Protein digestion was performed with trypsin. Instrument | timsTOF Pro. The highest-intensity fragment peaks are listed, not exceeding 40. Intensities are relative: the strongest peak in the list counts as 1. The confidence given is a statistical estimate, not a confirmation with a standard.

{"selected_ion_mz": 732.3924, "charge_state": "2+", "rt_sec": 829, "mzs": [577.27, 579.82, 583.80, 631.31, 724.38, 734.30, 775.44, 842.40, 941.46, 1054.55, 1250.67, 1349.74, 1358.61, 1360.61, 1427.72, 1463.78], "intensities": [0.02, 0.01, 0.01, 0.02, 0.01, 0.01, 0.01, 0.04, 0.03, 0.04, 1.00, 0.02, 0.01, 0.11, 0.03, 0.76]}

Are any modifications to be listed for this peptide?
Nope.

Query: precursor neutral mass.
Applying (m/z − 1.00728) × 2 yields 1462.770 Da.

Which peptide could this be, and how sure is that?
1. NVPVIVQHTEAEK (confident)

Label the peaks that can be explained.
y7 842.40 | y8 941.46 | y9 1054.55 | y11 1250.67 | y12 1349.74 | precursor 1463.78

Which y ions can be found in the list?
y7, y8, y9, y11 and y12.

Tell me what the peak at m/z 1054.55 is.
Assignment for m/z 1054.55: y9, i.e. the last 9 residues (IVQHTEAEK), charge 1+.

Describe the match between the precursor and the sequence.
We calculate m/z 732.3963, so the error is -5.3 ppm.

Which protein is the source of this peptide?
RRM domain-containing protein (PDIGIT_LOCUS9600, A0A9W4XLY9), residues 306 to 318.